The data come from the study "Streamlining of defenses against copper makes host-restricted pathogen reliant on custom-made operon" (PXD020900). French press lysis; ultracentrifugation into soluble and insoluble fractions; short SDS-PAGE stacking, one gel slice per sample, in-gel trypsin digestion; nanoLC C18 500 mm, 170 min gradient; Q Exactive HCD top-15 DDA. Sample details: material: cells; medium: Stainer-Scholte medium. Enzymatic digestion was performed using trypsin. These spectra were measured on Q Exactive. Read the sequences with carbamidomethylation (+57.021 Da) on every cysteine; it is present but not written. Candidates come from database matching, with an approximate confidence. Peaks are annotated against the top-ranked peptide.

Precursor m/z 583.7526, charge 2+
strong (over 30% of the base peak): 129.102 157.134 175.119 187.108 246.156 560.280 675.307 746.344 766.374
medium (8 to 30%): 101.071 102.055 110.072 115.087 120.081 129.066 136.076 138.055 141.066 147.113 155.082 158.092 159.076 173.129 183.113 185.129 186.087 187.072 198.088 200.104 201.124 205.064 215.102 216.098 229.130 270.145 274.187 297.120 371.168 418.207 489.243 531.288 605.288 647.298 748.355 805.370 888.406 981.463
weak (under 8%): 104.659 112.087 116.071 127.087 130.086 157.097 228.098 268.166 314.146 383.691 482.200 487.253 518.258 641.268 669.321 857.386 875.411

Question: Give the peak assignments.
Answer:
- y1, 175.119
- y2, 274.187
- y4, 518.258
- y5, 647.298
- y6, 748.355
- y7, 805.370
- b2, 215.102
- y1-NH3, 158.092
- y8-CH4SO, 888.406
- a2, 187.108
- Imm-E, 102.055
- Imm-R-NH3, 112.087

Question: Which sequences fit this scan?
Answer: DVM[Oxidation]GTEDEVR 99%

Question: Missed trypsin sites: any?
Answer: The peptide contains none.